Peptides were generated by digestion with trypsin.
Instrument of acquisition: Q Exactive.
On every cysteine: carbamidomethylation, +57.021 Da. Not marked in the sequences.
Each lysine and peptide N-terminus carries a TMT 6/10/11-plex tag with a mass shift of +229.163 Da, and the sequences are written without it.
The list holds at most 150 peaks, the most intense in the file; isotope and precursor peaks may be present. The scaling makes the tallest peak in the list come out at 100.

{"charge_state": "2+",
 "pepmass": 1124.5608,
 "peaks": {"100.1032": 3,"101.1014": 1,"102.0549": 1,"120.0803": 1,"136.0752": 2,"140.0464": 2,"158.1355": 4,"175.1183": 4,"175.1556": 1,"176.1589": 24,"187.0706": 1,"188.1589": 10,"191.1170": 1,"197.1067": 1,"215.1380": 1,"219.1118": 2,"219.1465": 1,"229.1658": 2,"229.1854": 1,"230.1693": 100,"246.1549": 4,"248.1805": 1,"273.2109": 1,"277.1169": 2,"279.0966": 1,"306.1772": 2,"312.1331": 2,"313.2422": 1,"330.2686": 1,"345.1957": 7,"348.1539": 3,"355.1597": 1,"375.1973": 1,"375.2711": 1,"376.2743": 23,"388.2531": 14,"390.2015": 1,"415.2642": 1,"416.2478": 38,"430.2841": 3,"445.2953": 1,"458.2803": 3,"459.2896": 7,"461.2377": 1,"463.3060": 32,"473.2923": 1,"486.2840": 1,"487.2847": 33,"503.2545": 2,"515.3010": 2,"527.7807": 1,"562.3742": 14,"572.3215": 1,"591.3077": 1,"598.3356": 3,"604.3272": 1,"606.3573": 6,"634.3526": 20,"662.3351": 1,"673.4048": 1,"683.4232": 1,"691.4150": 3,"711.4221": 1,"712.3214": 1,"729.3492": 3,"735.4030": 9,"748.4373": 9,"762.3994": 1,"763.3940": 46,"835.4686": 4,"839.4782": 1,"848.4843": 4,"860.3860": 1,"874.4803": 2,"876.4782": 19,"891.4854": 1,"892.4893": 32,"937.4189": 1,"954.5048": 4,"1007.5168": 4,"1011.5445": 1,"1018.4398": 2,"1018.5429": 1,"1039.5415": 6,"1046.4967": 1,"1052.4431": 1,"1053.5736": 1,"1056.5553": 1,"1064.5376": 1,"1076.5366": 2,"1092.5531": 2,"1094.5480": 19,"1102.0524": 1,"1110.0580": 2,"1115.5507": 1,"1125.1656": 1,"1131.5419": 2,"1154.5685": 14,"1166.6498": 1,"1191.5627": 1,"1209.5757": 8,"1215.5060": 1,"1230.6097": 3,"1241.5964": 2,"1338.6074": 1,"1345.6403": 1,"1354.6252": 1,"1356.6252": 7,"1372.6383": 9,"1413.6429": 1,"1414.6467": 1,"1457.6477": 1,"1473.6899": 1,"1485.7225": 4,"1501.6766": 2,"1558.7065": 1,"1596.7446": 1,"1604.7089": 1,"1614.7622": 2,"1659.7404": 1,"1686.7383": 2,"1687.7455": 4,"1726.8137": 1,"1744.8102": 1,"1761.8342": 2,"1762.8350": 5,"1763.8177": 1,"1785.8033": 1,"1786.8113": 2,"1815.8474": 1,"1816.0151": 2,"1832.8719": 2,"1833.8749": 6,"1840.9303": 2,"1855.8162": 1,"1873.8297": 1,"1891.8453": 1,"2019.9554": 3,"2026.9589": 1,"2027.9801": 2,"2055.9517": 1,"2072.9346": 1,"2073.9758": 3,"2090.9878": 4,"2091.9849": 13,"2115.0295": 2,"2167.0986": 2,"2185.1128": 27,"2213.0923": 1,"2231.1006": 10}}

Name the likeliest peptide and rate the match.
WAFEIYDSDGSGEVSK
Conf.: very high, 99%
Lower-ranked matches: n/a

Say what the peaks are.
102.0549 = immonium E | 120.0803 = immonium F | 136.0752 = immonium Y | 187.0706 = int. GE | 191.1170 = int. AF-CO | 219.1118 = int. AF | 230.1693 = whole tag | 277.1169 = int. FE | 279.0966 = int. YD | 348.1539 = int. AFE | 376.2743 = y1 | 388.2531 = a1 | 390.2015 = int. FEI | 416.2478 = b1 | 445.2953 = y2-H2O | 459.2896 = a2 | 461.2377 = int. AFEI | 463.3060 = y2 | 487.2847 = b2 | 562.3742 = y3 | 606.3573 = a3 | 634.3526 = b3 | 673.4048 = y4-H2O | 691.4150 = y4 | 735.4030 = a4 | 748.4373 = y5 | 763.3940 = b4 | 835.4686 = y6 | 848.4843 = a5 | 874.4803 = y7-H2O | 876.4782 = b5 | 892.4893 = y7 | 1007.5168 = y8 | 1011.5445 = a6 | 1039.5415 = b6 | 1076.5366 = y9-H2O | 1094.5480 = y9 | 1115.5507 = precursor-H2O(2+) | 1154.5685 = b7 | 1191.5627 = y10-H2O | 1209.5757 = y10 | 1241.5964 = b8 | 1338.6074 = b9-H2O | 1354.6252 = y11-H2O | 1356.6252 = b9 | 1372.6383 = y11 | 1413.6429 = b10 | 1485.7225 = y12 | 1596.7446 = y13-H2O | 1614.7622 = y13 | 1686.7383 = b13 | 1744.8102 = y14-NH3 | 1761.8342 = y14 | 1785.8033 = b14 | 1815.8474 = y15-NH3 | 1832.8719 = y15

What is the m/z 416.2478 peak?
m/z 416.2478 represents b1, namely the first residue (W), charge 1+.

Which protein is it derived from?
EF-hand domain-containing protein (NEMVEDRAFT_v1g225785, A8DVR3), residues 106 to 121 (shared; other genes: 1).

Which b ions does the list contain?
b1, b2, b3, b4, b5, b6, b7, b8, b9, b10, b13 and b14.